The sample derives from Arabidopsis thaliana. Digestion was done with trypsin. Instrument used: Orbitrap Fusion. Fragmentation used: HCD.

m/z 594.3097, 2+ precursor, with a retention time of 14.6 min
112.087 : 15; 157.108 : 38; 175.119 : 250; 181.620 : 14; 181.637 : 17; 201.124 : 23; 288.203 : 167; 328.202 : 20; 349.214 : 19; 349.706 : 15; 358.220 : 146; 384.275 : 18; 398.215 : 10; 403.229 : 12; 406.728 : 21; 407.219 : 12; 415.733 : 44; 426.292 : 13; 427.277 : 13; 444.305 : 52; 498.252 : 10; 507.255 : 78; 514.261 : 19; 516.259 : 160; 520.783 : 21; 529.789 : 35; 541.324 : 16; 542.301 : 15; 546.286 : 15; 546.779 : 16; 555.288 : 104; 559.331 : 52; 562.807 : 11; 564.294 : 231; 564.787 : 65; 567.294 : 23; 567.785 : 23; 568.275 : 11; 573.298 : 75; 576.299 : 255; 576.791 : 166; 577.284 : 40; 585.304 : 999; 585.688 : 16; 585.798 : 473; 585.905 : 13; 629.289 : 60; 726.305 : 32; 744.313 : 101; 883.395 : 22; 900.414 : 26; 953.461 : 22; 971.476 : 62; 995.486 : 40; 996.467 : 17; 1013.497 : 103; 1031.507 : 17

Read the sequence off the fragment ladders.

Precursor m/z = 594.3097, charge = 2+, neutral mass = 1186.605 Da.

Reading from the C-terminal end, the y series starts at water plus a proton (19.018):
y1 175.119: +156.101 = R
y2 288.203: +113.084 = L/I
y3 403.229: +115.026 = D
y4 559.331: +156.102 = R
y(n) 1031.507: +472.176 = an unread stretch
Subtracting the last y ion from MH+: 156.11 = R

b-ion ladder, read starting at the N-terminus, from a single proton (1.007):
b(n) 514.261: +513.254 = an unread stretch
b(n) 629.289: +115.028 = D
b(n) 900.414: +271.125 = tentatively D + R, order unknown
b(n) 1013.497: +113.083 = L/I
Step from the last b ion to MH+ less water: 156.10 = R

b 514.261 plus y 1031.507 differs from the neutral mass plus two protons by 357.15 = an unread stretch

These singly charged ions give only part of the sequence: R[gap 357.15]DRDLR. L = Leu or Ile.

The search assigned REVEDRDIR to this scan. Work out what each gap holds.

- EVE: calculated 357.154, observed 357.15
Whole peptide: calculated 1186.605 Da, measured 1186.605.

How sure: 99%
Fragment assignments: y1 = 175.12, y2 = 288.20, y3 = 403.23, y4 = 559.33, y8 = 1031.51, y8++ = 516.26, b4 = 514.26, b5 = 629.29, b7 = 900.41, b8 = 1013.50, b8++ = 507.26, y1-H2O = 157.11, y4-H2O = 541.32, y4-NH3 = 542.30, b7-NH3 = 883.40, b8-H2O = 995.49, b8-NH3 = 996.47, b8-H2O++ = 498.25, precursor-H2O++ = 585.30, precursor-NH3++ = 585.80, immonium R-NH3 = 112.09